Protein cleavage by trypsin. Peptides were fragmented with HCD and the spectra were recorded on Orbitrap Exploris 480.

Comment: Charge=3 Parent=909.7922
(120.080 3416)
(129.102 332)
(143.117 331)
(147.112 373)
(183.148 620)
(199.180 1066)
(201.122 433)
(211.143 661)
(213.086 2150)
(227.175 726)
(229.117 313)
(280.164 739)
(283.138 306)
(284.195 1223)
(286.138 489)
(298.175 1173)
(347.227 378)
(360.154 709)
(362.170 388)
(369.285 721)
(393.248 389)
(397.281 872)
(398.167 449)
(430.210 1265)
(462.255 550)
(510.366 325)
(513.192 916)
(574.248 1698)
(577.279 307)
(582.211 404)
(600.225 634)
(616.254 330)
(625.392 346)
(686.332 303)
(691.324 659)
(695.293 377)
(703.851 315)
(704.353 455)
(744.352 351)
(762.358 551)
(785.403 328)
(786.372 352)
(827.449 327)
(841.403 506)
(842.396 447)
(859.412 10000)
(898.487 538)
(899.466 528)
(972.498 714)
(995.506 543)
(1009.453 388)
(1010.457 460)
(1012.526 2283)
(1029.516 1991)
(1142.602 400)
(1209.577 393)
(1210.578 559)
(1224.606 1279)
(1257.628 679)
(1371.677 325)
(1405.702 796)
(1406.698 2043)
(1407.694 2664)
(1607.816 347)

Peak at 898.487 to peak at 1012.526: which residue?
The distance between the peaks is 114.039, which fits the residue mass of asparagine (N), 114.043.

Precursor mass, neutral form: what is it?
Computed: 2726.355 Da. Method: (m/z − 1.00728) × 3.

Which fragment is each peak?
147.112,y(1) +K
347.227,y(3) +SI
462.255,y(4) +D
577.279,y(5) +D
691.324,y(6) +N
762.358,y(7) +A
859.412,y(8) +P
430.210,y(8)++
972.498,y(9) +I
1029.516,y(10) +G
1142.602,y(11) +L
1257.628,y(12) +D
227.175,b(2) +II
284.195,b(3) +G
397.281,b(4) +I
510.366,b(5) +L
625.392,b(6) +D
827.449,b(8) +SD
898.487,b(9) +A
1012.526,b(10) +N
1224.606,b(12) +PD
1371.677,b(13) +F
129.102,y(1)-H2O
744.352,y(7)-H2O
841.403,y(8)-H2O
995.506,b(10)-NH3
199.180,a(2)
369.285,a(4)
183.148,internal-IP-CO
201.122,internal-SI
211.143,internal-IP
213.086,internal-PD
229.117,internal-LD
283.138,internal-ANP
286.138,internal-DLG
360.154,internal-PDF
362.170,internal-DFV
398.167,internal-DANP
513.192,internal-PANDD
574.248,internal-PDFVD
600.225,internal-PANDDS
120.080,immonium F

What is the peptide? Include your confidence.
IIGILDSDANPDFVDLGIPANDDSIK (confidence 99%)

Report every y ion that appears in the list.
y1, y3, y4, y5, y6, y7, y8, y9, y10, y11 and y12.

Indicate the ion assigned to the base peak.
Ion y(8) is the peak at m/z 859.412: the last 8 residues (PANDDSIK), charge 1+.